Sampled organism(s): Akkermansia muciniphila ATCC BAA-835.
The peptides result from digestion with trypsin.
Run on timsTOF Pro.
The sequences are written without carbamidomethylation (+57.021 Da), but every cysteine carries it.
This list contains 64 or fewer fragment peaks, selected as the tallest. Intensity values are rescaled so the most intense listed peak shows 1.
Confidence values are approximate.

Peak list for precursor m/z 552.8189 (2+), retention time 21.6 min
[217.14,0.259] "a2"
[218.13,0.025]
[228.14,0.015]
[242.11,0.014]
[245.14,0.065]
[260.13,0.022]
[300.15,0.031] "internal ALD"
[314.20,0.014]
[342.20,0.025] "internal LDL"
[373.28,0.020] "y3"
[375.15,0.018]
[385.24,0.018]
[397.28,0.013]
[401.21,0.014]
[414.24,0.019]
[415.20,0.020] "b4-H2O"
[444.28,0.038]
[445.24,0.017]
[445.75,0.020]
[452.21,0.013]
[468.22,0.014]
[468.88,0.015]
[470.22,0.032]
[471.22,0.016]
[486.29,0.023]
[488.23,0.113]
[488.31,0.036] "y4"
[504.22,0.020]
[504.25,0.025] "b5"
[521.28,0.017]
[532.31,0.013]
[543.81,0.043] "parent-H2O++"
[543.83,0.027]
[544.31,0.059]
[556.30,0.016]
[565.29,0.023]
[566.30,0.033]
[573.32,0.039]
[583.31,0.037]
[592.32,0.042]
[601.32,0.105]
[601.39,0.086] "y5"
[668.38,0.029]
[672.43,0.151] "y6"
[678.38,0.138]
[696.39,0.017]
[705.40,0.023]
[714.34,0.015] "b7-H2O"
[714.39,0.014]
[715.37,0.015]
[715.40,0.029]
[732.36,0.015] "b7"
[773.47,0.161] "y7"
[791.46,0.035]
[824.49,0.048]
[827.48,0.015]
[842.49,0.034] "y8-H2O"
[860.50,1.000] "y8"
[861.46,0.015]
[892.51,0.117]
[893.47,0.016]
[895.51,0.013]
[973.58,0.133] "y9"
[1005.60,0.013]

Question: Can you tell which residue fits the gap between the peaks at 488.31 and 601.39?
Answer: With a residue mass of 113.08, leucine or isoleucine (L/I) matches the gap of 113.08.

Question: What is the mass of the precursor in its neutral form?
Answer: 1103.623 Da, where the mass equals 2 times (m/z − 1.00728).

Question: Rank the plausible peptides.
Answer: MISTALDLLK (99%)
Looks chimeric with: VLTLFSPISK/2 at m/z 552.83, with b3 314.20, y4 444.28, y6 678.38, y7 791.46, y8 892.51, y9 1005.60